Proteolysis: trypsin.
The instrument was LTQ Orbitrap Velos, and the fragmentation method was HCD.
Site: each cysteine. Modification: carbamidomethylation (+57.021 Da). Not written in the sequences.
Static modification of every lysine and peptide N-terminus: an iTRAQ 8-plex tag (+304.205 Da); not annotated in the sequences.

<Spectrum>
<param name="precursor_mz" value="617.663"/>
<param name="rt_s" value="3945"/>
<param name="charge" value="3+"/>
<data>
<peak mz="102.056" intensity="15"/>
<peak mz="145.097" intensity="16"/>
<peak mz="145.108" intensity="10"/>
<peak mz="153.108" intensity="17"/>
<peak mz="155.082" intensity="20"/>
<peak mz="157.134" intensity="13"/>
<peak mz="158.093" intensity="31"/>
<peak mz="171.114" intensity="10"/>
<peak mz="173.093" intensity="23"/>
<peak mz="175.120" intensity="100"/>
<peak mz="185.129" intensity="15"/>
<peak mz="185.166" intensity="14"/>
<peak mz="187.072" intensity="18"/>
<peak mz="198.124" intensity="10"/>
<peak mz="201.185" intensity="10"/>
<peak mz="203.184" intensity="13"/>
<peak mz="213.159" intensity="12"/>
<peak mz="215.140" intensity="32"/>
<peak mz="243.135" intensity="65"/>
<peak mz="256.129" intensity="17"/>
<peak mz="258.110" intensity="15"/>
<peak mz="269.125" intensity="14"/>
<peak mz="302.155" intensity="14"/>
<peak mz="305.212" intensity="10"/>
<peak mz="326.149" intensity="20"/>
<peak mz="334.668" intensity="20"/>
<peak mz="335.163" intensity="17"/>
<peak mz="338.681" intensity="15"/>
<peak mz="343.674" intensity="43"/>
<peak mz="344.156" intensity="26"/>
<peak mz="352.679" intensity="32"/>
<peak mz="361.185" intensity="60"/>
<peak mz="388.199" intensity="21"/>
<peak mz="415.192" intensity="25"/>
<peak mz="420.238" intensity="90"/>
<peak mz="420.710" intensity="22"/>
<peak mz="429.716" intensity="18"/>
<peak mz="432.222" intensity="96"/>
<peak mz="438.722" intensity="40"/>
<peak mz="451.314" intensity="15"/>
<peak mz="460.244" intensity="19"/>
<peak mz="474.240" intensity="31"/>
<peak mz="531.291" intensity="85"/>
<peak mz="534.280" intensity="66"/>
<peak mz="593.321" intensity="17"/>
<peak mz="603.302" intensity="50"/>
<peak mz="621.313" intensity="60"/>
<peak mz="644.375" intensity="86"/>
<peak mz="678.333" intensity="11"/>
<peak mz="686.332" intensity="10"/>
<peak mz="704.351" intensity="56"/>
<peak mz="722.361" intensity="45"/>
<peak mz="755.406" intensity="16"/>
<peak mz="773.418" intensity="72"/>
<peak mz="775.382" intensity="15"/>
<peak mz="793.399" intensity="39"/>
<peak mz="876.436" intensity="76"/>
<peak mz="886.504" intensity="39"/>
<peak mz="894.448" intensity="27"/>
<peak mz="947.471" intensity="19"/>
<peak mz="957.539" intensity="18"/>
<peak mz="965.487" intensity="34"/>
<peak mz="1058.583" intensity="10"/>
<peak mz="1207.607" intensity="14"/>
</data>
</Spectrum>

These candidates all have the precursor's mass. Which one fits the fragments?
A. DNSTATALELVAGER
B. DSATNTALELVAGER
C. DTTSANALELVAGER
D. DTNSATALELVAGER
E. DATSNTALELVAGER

The answer is A.

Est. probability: 0.99
Peak identities:
y1 +R	175.120
y3 +GE	361.185
y4 +A	432.222
y5 +V	531.291
y6 +L	644.375
y7 +E	773.418
y8 +L	886.504
y9 +A	957.539
y10 +T	1058.583
b1 +D	420.238
b2 +N	534.280
b3 +S	621.313
b4 +T	722.361
b5 +A	793.399
b6 +T	894.448
b7 +A	965.487
b9 +LE	1207.607
y1-NH3	158.093
y3-NH3	344.156
y4-NH3	415.192
y7-H2O	755.406
b3-H2O	603.302
b4-H2O	704.351
b5-H2O	775.382
b6-H2O	876.436
b7-H2O	947.471
a3	593.321
internal-TA-CO	145.097
internal-TA-H2O	155.082
internal-AL-CO	157.134
internal-VA	171.114
internal-TA	173.093
internal-AL	185.129
internal-LV-CO	185.166
internal-GE	187.072
internal-LV	213.159
internal-LE-CO	215.140
internal-LE	243.135
internal-AGE	258.110
imm. E	102.056
tag ion	305.212